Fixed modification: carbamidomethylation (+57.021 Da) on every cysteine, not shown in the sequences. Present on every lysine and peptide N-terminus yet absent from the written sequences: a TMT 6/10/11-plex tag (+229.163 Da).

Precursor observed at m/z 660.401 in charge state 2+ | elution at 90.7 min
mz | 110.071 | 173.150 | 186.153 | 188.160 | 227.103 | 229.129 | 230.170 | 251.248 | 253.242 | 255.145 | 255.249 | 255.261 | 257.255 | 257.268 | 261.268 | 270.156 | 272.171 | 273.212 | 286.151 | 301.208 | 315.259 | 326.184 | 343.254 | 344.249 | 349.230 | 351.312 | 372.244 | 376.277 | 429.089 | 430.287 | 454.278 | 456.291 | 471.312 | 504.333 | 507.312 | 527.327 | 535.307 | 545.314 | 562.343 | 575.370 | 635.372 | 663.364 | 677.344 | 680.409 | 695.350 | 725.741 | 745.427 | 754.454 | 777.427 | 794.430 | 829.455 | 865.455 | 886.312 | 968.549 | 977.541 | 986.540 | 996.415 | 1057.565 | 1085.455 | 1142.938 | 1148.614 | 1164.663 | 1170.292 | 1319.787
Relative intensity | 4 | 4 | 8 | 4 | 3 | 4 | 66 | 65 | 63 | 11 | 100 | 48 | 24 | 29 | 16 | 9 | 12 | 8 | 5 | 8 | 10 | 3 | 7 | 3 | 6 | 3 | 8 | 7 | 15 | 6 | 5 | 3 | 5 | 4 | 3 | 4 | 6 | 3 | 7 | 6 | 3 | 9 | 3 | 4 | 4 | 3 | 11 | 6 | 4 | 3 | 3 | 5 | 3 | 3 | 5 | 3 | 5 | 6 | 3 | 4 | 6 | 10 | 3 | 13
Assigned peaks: y1 +K (376.277), y2 +Q (504.333), y3 +A (575.370), y5 +SD (777.427), y7 +SL (977.541), b1 +I (343.254), b2 +S (430.287), b5 +LSD (745.427), a1 (315.259), parent (1319.787), intact tag (230.170)
Interpretation: ISLSDAQK, 0.90
Modifications: only the fixed ones
Formula: C52[13C]8H104N12[15N]2O18
Cleavages seen: 6 of 7
Neutral mass: 1318.787 Da

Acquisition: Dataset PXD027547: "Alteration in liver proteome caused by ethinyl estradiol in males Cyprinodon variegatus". Species: Cyprinodon variegatus. Experimental condition: run type: fraction series; material: liver; sex: male; TMT mix: 5 ethinyl estradiol 100 ng/L pools and 5 solvent control (DMSO) pools; time: 7 days exposure. Proteins were cut into peptides with trypsin. Instrument used: LTQ Orbitrap Elite.